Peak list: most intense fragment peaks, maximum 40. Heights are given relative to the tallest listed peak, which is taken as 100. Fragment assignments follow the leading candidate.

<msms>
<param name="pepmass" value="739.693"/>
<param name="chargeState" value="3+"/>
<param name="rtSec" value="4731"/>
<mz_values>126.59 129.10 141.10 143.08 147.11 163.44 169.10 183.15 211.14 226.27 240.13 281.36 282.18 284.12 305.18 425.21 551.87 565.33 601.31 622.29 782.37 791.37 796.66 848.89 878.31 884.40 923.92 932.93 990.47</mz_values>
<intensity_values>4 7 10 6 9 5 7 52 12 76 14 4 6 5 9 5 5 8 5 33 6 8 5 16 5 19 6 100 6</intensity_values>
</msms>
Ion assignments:
y1	147.11
y3	305.18
y5	565.33
y14²⁺	791.37
y15²⁺	848.89
y16²⁺	884.40
y17²⁺	932.93
b2	143.08
b3	240.13
y1-H2O	129.10
y14-H2O²⁺	782.37
y17-H2O²⁺	923.92
int AP-CO	141.10
int AP	169.10
int PL-CO	183.15
int PL	211.14
int APL	282.18
int PAD	284.12
ID: AAPLPADEDEDSLRGDLFSAK, fairly high
Chemical formula: C95H149N25O36 | Share of listed intensity explained: 66% | Source protein: C2 NT-type domain-containing protein (CHLRE_09g392655v5, A0A2K3DEA8) | Location: 380-400 | Protein's organism: Chlamydomonas reinhardtii | Order not fixed by the main ion series: E8-D16, L17-F18, S19-A20

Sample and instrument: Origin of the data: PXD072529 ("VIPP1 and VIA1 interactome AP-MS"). The study's record names Synechocystis sp. PCC 6803 and Chlamydomonas reinhardtii. The sample: extract: co-immunoprecipitation eluate, in-gel trypsin digest. Digestion: trypsin. The method of fragmentation was HCD.